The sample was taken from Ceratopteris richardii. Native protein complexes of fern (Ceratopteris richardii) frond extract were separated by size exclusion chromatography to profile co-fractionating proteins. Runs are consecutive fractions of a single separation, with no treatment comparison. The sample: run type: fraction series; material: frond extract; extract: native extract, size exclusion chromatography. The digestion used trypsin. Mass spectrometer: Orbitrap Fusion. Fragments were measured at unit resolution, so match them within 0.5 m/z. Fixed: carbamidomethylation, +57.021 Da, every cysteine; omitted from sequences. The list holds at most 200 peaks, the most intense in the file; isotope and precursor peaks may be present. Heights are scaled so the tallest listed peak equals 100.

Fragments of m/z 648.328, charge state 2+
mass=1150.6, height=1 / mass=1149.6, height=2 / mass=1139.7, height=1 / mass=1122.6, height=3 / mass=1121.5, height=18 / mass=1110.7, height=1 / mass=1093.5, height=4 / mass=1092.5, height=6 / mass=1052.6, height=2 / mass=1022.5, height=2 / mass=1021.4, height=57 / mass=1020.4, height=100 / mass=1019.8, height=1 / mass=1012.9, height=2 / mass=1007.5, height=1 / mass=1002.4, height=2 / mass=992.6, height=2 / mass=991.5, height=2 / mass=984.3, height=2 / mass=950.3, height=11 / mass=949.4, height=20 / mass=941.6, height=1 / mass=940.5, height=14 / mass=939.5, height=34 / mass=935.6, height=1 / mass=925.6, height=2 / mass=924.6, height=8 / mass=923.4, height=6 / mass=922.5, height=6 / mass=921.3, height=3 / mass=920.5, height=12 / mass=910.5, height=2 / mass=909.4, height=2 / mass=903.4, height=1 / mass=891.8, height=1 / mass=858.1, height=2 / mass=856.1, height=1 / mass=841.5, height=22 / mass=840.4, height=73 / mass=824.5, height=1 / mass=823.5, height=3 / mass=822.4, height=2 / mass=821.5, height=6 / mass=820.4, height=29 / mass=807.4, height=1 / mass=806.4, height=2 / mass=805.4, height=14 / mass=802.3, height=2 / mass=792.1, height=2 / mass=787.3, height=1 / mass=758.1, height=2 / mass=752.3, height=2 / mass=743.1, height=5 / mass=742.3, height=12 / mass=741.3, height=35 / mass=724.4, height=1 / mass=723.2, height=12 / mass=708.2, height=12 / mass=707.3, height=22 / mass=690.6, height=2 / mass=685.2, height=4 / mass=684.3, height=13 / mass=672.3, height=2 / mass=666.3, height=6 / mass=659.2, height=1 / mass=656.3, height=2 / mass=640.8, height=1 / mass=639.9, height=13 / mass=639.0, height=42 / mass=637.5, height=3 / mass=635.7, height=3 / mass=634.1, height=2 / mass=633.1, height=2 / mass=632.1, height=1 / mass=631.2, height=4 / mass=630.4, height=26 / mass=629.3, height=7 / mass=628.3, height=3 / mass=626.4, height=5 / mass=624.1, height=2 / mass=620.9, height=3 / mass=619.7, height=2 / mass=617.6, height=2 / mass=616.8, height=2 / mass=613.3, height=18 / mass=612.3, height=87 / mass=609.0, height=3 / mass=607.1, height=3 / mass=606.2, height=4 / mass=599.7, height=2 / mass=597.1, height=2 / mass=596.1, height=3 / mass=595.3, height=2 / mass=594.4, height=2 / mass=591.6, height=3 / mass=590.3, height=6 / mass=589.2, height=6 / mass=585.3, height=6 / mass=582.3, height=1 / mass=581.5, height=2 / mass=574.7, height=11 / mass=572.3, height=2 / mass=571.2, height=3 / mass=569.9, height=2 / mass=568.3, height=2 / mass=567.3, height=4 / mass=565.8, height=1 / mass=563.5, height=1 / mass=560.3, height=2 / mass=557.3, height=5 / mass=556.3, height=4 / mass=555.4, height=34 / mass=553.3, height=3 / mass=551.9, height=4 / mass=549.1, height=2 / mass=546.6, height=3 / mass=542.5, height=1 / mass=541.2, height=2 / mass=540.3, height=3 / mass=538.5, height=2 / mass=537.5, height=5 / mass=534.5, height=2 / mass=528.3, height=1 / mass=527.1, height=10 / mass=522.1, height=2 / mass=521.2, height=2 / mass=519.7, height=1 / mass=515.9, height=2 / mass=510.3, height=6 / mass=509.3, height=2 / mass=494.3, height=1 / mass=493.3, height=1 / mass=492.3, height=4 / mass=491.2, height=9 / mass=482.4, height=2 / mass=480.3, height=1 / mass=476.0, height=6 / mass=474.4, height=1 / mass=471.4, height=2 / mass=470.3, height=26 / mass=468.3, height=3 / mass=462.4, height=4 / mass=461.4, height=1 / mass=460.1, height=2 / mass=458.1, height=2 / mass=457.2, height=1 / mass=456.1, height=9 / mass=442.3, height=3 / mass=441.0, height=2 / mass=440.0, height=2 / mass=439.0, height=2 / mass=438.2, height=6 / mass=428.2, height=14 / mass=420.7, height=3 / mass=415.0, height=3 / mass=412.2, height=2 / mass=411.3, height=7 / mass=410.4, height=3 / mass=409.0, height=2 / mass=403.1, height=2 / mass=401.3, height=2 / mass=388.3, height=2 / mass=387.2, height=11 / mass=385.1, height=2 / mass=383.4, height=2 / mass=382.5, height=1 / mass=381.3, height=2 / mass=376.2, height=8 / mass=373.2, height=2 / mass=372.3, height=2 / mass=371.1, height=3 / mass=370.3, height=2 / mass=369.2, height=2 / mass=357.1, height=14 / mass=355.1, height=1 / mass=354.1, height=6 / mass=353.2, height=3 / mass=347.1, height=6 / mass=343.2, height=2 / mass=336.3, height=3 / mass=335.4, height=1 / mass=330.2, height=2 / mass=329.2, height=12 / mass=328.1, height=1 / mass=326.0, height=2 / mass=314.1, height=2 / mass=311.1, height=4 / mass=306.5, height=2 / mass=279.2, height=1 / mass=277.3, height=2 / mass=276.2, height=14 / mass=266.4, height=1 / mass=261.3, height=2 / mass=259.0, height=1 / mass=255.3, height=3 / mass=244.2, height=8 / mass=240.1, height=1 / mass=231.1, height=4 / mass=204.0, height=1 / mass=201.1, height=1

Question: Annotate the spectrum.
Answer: 376.2 -> y(4); 491.2 -> y(5) +D; 606.2 -> y(6) +D; 707.3 -> y(7) +T; 820.4 -> y(8) +I; 949.4 -> y(9) +E; 1020.4 -> y(10) +A; 574.7 -> y(11)++ +K; 276.2 -> b(2) +FK; 347.1 -> b(3) +A; 805.4 -> b(7); 920.5 -> b(8) +D; 991.5 -> b(9) +A; 1092.5 -> b(10) +T; 329.2 -> b(3)-H2O; 458.1 -> b(4)-H2O; 1121.5 -> a(11); 639.0 -> p-H2O++; 492.3 -> y(5) isotope; 708.2 -> y(7) isotope; 806.4 -> b(7) isotope; 821.5 -> y(8) isotope; 921.3 -> b(8) isotope; 950.3 -> y(9) isotope; 992.6 -> b(9) isotope; 1021.4 -> y(10) isotope; 1093.5 -> b(10) isotope

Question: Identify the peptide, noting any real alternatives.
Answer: FKAEITDDATGK (0.99)

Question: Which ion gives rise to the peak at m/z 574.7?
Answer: The ion y(11)++ accounts for m/z 574.7: the last 11 residues (KAEITDDATGK), charge 2+.